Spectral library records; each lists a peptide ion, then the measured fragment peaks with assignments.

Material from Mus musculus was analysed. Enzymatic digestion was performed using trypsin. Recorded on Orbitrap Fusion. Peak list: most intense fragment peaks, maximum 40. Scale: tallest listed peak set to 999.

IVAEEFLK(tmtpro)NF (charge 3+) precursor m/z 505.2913
120.081 999 imm. F
166.087 219 y1
171.113 83
173.093 165
175.087 91
181.544 140
185.165 529 a2
200.071 180
201.088 320
213.160 332 b2
221.093 94
230.171 63
233.166 51
241.083 54
245.093 63
246.077 220
249.124 59
259.093 152
263.104 177 y2-NH3
277.119 74
280.130 69 y2
284.198 112 b3
300.157 64 int(VAE)
305.216 511 cleaved tag
330.131 331 int(AEE)
388.152 45 int(EEF-H2O)
388.290 571
406.163 57 int(EEF)
413.241 61 b4
429.200 75 int(VAEE)
461.306 182
477.201 61 int(AEEF)
546.396 96
547.355 111
548.339 118
661.423 69
693.464 71 int(FLK(tmtpro))
695.407 55 y3-NH3
712.434 106 y3
808.492 67 y4-NH3
Certainty: confident

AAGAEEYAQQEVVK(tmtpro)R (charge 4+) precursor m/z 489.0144
115.087 283 a2
136.076 999 imm. Y
143.082 167 b2
149.159 82
149.169 135
149.173 86
149.178 224
149.188 246
149.193 85
149.198 154
149.202 106
175.120 358 y1
181.545 87
200.104 280 b3
201.088 139 int(AE)
241.083 183 int(EE-H2O)
258.109 167 int(QE)
259.093 242 int(EE)
271.141 92 b4
305.215 149 cleaved tag
311.135 100
312.120 96
318.146 105
321.211 216
323.226 144
329.147 106 int(AGAE)
353.750 122 y3 2+
369.142 86
403.285 148 y4 2+
413.168 84
467.806 252 y5 2+
529.228 95 b6
531.836 268 y6 2+
587.351 162 y7-NH3 2+
595.865 99 y7 2+
631.384 151 y8 2+
712.915 114 y9 2+
903.527 101
1033.593 112
1102.625 83
Certainty: confident

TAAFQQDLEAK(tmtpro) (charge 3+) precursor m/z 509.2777
120.081 293 imm. F
145.098 451 a2
155.082 134 b2-H2O
173.092 543 b2
181.536 217
183.076 96
191.118 168 int(AF-CO)
209.718 96
209.870 95
216.835 103
219.113 124 int(AF)
240.098 126
244.130 547 b3
250.711 91
257.125 95 int(QQ)
276.135 216 int(FQ)
305.216 296 cleaved tag
343.012 97
347.172 118 int(AFQ)
354.142 197
355.126 268
372.153 186 int(QQD)
376.304 91
385.265 96
391.199 178 b4
404.194 112 int(FQQ)
451.322 999 y1
495.349 92
501.246 105 b5-H2O
502.195 119
506.069 101
519.221 107 int(FQQD)
522.359 818 y2
629.306 100 b6-H2O
633.391 150 y3-H2O
651.402 259 y3
708.488 100
762.340 191 b7
881.397 108
1046.494 98
Certainty: confident

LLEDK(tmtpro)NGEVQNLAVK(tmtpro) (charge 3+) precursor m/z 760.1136
192.560 73
199.181 341 a2
226.083 118
227.066 79
227.176 128 b2
228.135 173 int(VQ)
230.171 117
233.181 70
242.648 73
243.110 106 int(QN)
275.240 72
301.115 67 int(NGE)
305.215 385 cleaved tag
339.168 189
356.194 80 int(QNL)
370.250 69
388.289 411
416.214 83
451.321 999 y1
470.746 69
550.391 643 y2
620.333 67
621.428 519 y3
677.381 145 int(EDK(tmtpro))
686.273 70
733.418 102 int(K(tmtpro)NGE)
734.513 150 y4
736.430 69
742.302 68
790.469 85 int(LEDK(tmtpro))
848.444 116
848.558 120 y5
915.805 67
1017.594 81 b6
1090.568 104
1175.659 84 a8
1190.202 68
1203.656 156 b8
1863.614 73
1902.033 67
Certainty: confident

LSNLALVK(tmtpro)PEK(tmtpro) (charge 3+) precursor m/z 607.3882
181.544 440
185.129 142
200.140 163
202.083 212
228.135 125
230.171 126
237.124 62
270.146 72
297.156 132 b3-H2O
305.216 363 cleaved tag
315.168 367 b3
362.248 66
368.193 72
369.178 100
386.205 106 int(SNLA)
388.289 363
400.258 104
424.805 67
451.322 264 y1
454.268 97
461.306 263
488.332 76
499.289 76 b5
531.246 68
532.381 94
555.364 237 y4 2+
560.375 112
580.365 95 y2
597.712 66
604.899 108 y5 2+
616.237 68
645.464 179 int(LVK(tmtpro))
661.439 124 y6 2+
676.418 70 b10-H2O 2+
677.418 999 y3
696.959 134 y7 2+
716.500 191 int(ALVK(tmtpro))
790.159 65
1387.792 74
1545.353 73
Certainty: confident